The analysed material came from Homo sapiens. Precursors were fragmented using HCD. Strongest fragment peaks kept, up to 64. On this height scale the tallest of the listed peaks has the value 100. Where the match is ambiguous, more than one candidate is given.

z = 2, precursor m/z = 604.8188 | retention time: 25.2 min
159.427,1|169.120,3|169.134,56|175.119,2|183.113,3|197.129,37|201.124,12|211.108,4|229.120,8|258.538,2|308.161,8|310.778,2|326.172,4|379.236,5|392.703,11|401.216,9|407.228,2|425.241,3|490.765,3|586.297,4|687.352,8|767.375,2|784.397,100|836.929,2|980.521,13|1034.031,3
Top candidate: EVPVPTGQPER (secure, 99%)
Elemental formula: C52H85N15O18; Bonds covered: 7 of 10; Protein match: Phosphatidate phosphatase LPIN3 (LPIN3, Q9BQK8); Residues the ladder does not order: E1-V2, G7-Q8, P9-E10
Annotated peaks: internal VP-CO (169.134), y1+ (175.119), internal VP (197.129), a2+ (201.124), b2-H2O+ (211.108), b2+ (229.120), b3-H2O+ (308.161), b3+ (326.172), y7++ (392.703), y3+ (401.216), b4-H2O+ (407.228), b4+ (425.241), y9++ (490.765), y5+ (586.297), y6+ (687.352), y7-NH3+ (767.375), y7+ (784.397), y9+ (980.521)